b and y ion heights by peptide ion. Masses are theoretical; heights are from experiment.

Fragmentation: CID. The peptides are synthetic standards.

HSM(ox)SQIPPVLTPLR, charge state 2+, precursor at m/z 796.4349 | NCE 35
• 385.256 — 4 = y3+
• 447.711 — 1 = b8++
• 459.166 — 1 = b4+
• 486.303 — 7 = y4+
• 587.224 — 8 = b5+
• 599.388 — 7 = y5+
• 684.389 — 2 = y12++
• 698.456 — 2 = y6+
• 700.308 — 44 = b6+
• 709.379 — 1 = b13++
• 892.561 — 100 = y8+
• 894.414 — 3 = b8+
• 993.482 — 4 = b9+
• 1005.646 — 13 = y9+
• 1106.566 — 4 = b10+
• 1133.704 — 4 = y10+
• 1207.614 — 4 = b11+
• 1220.736 — 9 = y11+
• 1304.667 — 2 = b12+
• 1367.771 — 7 = y12+
• 1417.751 — 2 = b13+
• 1454.804 — 1 = y13+

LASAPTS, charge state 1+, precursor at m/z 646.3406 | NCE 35
• 207.098 — 2 = y2+
• 304.150 — 100 = y3+
• 343.198 — 4 = b4+
• 375.187 — 8 = y4+
• 440.250 — 4 = b5+
• 462.219 — 9 = y5+
• 541.298 — 11 = b6+

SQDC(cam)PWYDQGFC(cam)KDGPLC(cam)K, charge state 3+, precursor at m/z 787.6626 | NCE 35
• 331.125 — 3 = b3+
• 491.155 — 5 = b4+
• 562.765 — 2 = y9++
• 574.302 — 4 = y5+
• 591.276 — 3 = y10++
• 655.305 — 3 = y11++
• 689.329 — 3 = y6+
• 712.818 — 6 = y12++
• 774.288 — 2 = b6+
• 794.350 — 2 = y13++
• 836.830 — 1 = b13++
• 887.390 — 6 = y14++
• 894.343 — 6 = b14++
• 935.916 — 74 = y15++
• 937.351 — 5 = b7+
• 977.454 — 2 = y8+
• 1015.932 — 31 = y16++
• 1052.378 — 2 = b8+
• 1073.445 — 100 = y17++
• 1107.938 — 1 = b18++
• 1309.603 — 2 = y11+

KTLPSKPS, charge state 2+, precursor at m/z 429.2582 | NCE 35
• 203.103 — 51 = y2+
• 209.618 — 1 = y4++
• 230.150 — 10 = b2+
• 258.145 — 3 = y5++
• 314.687 — 8 = y6++
• 331.198 — 3 = y3+
• 343.234 — 18 = b3+
• 376.737 — 13 = b7++
• 418.230 — 12 = y4+
• 515.282 — 78 = y5+
• 527.319 — 7 = b5+
• 628.366 — 50 = y6+
• 655.414 — 54 = b6+
• 729.414 — 100 = y7+

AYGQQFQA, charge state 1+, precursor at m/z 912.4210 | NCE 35
• 420.188 — 6 = b4+
• 493.241 — 13 = y4+
• 548.246 — 19 = b5+
• 621.299 — 8 = y5+
• 678.321 — 43 = y6+
• 695.315 — 47 = b6+
• 823.373 — 100 = b7+
• 841.384 — 10 = y7+

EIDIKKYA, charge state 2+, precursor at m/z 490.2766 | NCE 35
• 243.134 — 16 = b2+
• 253.118 — 35 = y2+
• 311.700 — 59 = y5++
• 358.161 — 12 = b3+
• 369.213 — 54 = y6++
• 381.213 — 33 = y3+
• 425.755 — 82 = y7++
• 445.753 — 84 = b7++
• 471.245 — 10 = b4+
• 509.308 — 48 = y4+
• 599.340 — 2 = b5+
• 622.392 — 43 = y5+
• 727.435 — 21 = b6+
• 737.419 — 100 = y6+
• 890.498 — 2 = b7+